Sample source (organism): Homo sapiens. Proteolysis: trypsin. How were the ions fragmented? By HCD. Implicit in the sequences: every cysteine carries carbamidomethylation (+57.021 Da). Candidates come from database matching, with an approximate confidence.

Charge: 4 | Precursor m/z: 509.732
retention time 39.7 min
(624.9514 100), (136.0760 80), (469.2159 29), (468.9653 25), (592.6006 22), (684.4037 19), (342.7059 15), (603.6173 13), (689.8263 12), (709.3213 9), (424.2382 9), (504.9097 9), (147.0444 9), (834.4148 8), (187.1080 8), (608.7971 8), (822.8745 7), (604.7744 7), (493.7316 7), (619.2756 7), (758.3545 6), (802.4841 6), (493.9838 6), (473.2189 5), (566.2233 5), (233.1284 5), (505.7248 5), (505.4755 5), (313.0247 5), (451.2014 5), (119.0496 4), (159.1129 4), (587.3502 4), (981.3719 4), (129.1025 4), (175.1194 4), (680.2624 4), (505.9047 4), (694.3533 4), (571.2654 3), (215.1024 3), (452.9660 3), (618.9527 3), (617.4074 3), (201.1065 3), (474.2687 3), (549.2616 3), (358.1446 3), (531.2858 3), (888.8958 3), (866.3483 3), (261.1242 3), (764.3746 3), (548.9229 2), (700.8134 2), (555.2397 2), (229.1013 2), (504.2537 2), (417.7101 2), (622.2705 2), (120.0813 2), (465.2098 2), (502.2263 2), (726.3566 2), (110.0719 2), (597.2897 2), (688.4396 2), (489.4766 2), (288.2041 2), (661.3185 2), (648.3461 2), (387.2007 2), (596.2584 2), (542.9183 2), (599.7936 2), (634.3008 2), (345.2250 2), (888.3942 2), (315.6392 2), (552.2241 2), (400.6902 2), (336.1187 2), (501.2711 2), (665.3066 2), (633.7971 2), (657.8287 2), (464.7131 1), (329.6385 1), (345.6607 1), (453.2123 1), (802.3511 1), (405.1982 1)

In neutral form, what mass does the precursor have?
2034.899 Da, found by subtracting 1.00728 from the m/z and multiplying the difference by 4.

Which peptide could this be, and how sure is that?
YPMEHGIVKDWNDM(+15.99)ER (prob. 0.99)

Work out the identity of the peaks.
624.9514 = y15+++, 136.0760 = imm(Y), 469.2159 = y15++++ 13C, 468.9653 = y15++++, 592.6006 = y14+++, 689.8263 = y11++, 822.8745 = y13++, 604.7744 = y9++, 493.7316 = precursor-CH4SO++++, 758.3545 = y12++, 493.9838 = precursor-CH4SO++++ 13C, 566.2233 = y4+, 233.1284 = a2+, 505.7248 = precursor-NH3++++ 13C, 505.4755 = precursor-NH3++++, 451.2014 = y3+, 981.3719 = y7+, 175.1194 = y1+, 680.2624 = y5+, 505.9047 = y12+++, 201.1065 = internal PM-CO, 549.2616 = y13+++ 13C, 358.1446 = b6++, 888.8958 = y14++ 13C, 866.3483 = y6+, 261.1242 = b2+, 548.9229 = y13+++, 555.2397 = y8++, 229.1013 = internal PM, 502.2263 = y4-CH4SO+, 726.3566 = y12-CH4SO++, 110.0719 = imm(H), 661.3185 = y10++, 387.2007 = y3-CH4SO+, 596.2584 = y9-NH3++, 888.3942 = y14++, 552.2241 = internal PMEHG, 665.3066 = internal PMEHGI, 657.8287 = y11-CH4SO++, 329.6385 = b5++, 802.3511 = y6-CH4SO+